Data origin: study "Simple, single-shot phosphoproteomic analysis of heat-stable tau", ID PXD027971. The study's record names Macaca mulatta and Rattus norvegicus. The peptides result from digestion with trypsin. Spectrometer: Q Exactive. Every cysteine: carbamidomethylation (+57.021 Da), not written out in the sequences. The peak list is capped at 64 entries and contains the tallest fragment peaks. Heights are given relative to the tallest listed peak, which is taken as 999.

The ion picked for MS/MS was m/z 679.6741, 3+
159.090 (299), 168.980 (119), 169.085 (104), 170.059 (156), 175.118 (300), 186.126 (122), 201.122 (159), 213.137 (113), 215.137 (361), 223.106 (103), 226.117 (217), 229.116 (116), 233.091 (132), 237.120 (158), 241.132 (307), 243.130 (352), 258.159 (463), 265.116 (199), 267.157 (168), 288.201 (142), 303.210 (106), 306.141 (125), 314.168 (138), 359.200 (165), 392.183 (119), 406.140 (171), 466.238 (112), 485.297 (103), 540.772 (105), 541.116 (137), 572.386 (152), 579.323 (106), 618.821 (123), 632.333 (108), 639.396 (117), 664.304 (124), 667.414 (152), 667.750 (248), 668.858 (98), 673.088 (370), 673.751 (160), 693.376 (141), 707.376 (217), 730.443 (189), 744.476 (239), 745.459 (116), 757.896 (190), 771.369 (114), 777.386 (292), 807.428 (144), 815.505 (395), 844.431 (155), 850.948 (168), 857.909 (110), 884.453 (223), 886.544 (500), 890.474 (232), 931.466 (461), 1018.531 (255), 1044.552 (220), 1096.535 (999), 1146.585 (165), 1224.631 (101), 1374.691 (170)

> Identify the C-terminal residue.
That is arginine (R).

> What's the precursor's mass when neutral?
Subtract 1.00728 from the m/z and multiply the result by 3: 2036.000 Da.

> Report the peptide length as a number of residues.
17 residues.

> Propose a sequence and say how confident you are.
- (ac)-MYSVEDLLISHGYKPSR	almost certain, 99%

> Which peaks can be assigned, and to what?
y1 (175.118); y3 (359.200); b3-H2O (406.140); y8 2+ (466.238); y10 2+ (579.323); y12 2+ (693.376); y6 (707.376); y13 2+ (757.896); y14 2+ (807.428); y7 (844.431); y15 2+ (850.948); y8 (931.466); y9 (1044.552)

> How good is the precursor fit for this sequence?
A theoretical m/z of 679.6752 puts the error at -1.6 ppm.

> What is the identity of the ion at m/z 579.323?
m/z 579.323 = y10 2+; the last 10 residues (LISHGYKPSR), charge 2+.

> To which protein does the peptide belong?
Junctional cadherin 5 associated (JCAD, F7F6K7, Macaca mulatta), residues 1 to 17 (not unique: other genes encoding it, 2).

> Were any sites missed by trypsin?
Zero missed sites.